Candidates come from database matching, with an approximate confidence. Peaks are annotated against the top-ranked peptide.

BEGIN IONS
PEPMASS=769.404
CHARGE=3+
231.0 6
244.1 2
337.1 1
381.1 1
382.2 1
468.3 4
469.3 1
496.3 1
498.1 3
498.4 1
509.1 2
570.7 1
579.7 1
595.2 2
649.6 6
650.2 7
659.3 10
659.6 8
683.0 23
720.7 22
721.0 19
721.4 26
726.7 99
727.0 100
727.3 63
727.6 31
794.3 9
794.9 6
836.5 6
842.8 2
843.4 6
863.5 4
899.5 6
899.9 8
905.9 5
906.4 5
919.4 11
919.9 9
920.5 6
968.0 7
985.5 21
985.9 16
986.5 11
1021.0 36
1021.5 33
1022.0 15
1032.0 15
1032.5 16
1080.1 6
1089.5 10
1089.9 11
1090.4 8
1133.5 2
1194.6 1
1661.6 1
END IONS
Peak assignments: 843.4 y_14²⁺ | 899.9 y_15²⁺ | 985.5 y_17²⁺ | 1021.0 y_18²⁺ | 1089.9 y_19²⁺ | 727.0 y_19³⁺ | 337.1 b_3 | 1032.5 b_18²⁺ | 720.7 b_19³⁺ or y_19-H2O³⁺
Best hit: KHAGDLTPEEAHQLLREHPK 0.90
Modifications: none | Calculated mass: 2305.1927 Da | Bond coverage: 6 of 19 | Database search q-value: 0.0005 | Protein: Sulfurtransferase (BAE27_04055, A0A1E7YTZ9) | Protein positions: 20-39 | Measured neutral mass: 2305.190 Da | Order not shown by the fragments: G4-D5, T7-H18, P19-K20

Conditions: Sample from Acidithiobacillus caldus. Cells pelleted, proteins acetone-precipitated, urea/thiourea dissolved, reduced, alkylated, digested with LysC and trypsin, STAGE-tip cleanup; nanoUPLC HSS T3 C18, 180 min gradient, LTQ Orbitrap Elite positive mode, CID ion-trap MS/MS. The sample: material: planktonic cells. The peptides result from digestion with trypsin. Acquired on LTQ Orbitrap Elite. Fragments were measured at unit resolution, so match them within 0.5 m/z.